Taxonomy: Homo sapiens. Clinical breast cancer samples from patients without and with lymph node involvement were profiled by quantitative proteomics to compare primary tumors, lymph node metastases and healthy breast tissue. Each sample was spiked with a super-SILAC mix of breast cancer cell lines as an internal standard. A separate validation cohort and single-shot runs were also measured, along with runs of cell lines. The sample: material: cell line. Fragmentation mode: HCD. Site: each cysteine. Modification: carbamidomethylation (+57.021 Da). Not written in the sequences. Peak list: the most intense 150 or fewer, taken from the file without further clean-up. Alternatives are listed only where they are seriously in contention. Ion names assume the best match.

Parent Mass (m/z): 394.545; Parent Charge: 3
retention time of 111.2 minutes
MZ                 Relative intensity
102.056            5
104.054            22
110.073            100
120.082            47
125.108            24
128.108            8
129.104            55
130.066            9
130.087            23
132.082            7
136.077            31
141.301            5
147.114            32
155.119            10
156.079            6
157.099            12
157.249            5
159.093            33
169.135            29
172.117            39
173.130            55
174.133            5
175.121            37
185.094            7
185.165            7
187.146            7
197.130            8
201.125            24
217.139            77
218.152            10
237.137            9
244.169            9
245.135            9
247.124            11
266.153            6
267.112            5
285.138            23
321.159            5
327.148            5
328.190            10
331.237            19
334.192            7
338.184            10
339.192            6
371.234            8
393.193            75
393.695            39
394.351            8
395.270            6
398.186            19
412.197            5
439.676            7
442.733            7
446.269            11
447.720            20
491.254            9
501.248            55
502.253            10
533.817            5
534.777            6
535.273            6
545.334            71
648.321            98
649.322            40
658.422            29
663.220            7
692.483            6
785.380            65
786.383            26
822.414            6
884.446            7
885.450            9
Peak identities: [(175.121, "y1+ +R"), (338.184, "y2+ +Y"), (501.248, "y3+ +Y"), (648.321, "y4+ +F"), (785.380, "y5+ +H"), (884.446, "y6+ +V"), (442.733, "y6++"), (491.254, "y7++ +P"), (534.777, "y8++ +S"), (201.125, "b2+ +LS"), (321.159, "y2-NH3+"), (173.130, "a2+"), (157.099, "int SP-CO"), (169.135, "int PV-CO"), (185.094, "int SP"), (197.130, "int PV"), (237.137, "int VH"), (285.138, "int HF"), (334.192, "int PVH"), (110.073, "imm H"), (120.082, "imm F"), (136.077, "imm Y"), (174.133, "a2+ 13C"), (502.253, "y3+ 13C"), (649.322, "y4+ 13C"), (786.383, "y5+ 13C")]
Top candidate: LSPVHFYYR (99%)
PTMs: none
Molecular formula: C58H80N14O13
Calculated mass: 1180.6029 Da
Matched intensity: 48%
Cleavages seen: 8 of 8
Protein: Seipin (BSCL2, Q96G97)
Location: 63-71
Protein's organism: Homo sapiens
Precursor neutral mass: 1180.613 Da
Order taken from the database: none